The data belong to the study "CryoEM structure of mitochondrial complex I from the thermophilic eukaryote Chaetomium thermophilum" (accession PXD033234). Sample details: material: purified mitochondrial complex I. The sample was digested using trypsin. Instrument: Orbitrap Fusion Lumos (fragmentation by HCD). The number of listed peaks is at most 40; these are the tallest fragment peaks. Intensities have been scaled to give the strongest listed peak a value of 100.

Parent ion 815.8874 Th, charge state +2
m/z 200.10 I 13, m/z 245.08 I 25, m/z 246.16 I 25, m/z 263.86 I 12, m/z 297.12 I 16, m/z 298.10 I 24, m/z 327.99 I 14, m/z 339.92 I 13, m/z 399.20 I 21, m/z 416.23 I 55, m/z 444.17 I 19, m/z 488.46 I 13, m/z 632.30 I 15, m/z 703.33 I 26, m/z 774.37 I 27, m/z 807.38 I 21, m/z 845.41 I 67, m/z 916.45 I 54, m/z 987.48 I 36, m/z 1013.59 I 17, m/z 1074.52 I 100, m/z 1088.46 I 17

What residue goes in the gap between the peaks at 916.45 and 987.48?
The gap equals 71.03 and corresponds to alanine (A), which has a residue mass of 71.04.

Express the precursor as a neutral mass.
Taking the proton mass 1.00728 off the m/z and then multiplying by 2 gives 1629.760 Da.

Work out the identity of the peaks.
y4 (416.23), y6 +SE (632.30), y7 +A (703.33), y8 +A (774.37), y9 +A (845.41), y10 +A (916.45), y11 +A (987.48), y12 +S (1074.52), b2 +QA (200.10), b4 +DE (444.17), y4-NH3 (399.20), b3-H2O (297.12), b3-NH3 (298.10), DE internal (245.08)

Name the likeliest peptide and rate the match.
QADELSAAAAASEPGSR, probability 0.99

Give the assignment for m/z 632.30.
Ion: y6. m/z: 632.30. Corresponds to the last 6 residues (SEPGSR), charge 1+.

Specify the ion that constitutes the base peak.
It is y12 at m/z 1074.52: the last 12 residues (SAAAAASEPGSR), charge 1+.

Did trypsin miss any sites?
Zero.

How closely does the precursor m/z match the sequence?
Against the calculated m/z of 815.8870, the error is +0.5 ppm.